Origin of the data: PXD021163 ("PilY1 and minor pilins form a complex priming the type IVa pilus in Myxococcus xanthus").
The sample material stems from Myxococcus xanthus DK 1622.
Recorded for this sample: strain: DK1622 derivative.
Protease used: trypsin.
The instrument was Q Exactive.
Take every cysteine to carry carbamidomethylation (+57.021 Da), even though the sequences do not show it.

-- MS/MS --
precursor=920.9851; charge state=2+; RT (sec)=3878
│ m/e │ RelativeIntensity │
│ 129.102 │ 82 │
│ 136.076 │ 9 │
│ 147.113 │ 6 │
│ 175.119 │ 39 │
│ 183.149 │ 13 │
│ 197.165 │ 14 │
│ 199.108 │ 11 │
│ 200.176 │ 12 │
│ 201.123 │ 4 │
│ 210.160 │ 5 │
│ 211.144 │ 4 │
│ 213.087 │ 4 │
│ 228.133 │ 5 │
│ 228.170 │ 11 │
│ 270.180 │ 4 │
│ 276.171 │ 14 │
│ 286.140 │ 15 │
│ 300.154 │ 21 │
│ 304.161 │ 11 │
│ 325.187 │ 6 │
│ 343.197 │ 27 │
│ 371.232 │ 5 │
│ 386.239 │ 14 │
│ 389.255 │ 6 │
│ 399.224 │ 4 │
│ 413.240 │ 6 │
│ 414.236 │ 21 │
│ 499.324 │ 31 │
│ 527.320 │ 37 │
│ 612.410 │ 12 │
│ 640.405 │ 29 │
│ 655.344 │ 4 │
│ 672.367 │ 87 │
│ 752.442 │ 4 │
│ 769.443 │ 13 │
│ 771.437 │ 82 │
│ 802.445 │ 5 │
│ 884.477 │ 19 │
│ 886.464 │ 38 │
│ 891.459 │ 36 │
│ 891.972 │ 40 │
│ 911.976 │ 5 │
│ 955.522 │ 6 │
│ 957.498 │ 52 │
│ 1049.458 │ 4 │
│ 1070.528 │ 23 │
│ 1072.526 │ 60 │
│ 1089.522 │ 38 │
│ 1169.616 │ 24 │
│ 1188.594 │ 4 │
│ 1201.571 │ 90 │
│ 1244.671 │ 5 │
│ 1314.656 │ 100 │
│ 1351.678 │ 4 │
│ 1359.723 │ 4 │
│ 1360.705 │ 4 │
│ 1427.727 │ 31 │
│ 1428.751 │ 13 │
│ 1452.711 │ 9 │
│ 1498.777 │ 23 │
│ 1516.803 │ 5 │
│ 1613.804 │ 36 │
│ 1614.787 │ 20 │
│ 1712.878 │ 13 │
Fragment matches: y1+ = 175.12, y2+ = 304.16, y6+ = 672.37, y7+ = 771.44, y8+ = 886.46, y9+ = 957.50, y10+ = 1072.53, y11+ = 1201.57, y12+ = 1314.66, y13+ = 1427.73, y14+ = 1498.78, y15+ = 1613.80, y16+ = 1712.88, b2+ = 228.17, b3+ = 343.20, b4+ = 414.24, b5+ = 527.32, b6+ = 640.41, b7+ = 769.44, b8+ = 884.48, b9+ = 955.52, b10+ = 1070.53, b11+ = 1169.62, y6-NH3+ = 655.34, b2-H2O+ = 210.16, b2-NH3+ = 211.14, b3-H2O+ = 325.19, a2+ = 200.18, a4+ = 386.24, a5+ = 499.32, a6+ = 612.41, precursor-H2O++ = 911.98, internal VDA = 286.14, internal DAL = 300.15, internal VDAL = 399.22, internal DALL = 413.24
Peptide candidates:
* KVDALLEDADVPSALER (near certain, 99%)
Theoretical neutral mass: 1839.9578 Da
Precursor mass error: -1.2 ppm
Matched intensity: 73%
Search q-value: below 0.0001
Source protein: GNAT family N-acetyltransferase (MXAN_6093, Q1CZE5)
Protein positions: 209-225
Protein's organism: Myxococcus xanthus
Precursor neutral mass: 1839.956 Da
Order taken from the database: P12-L15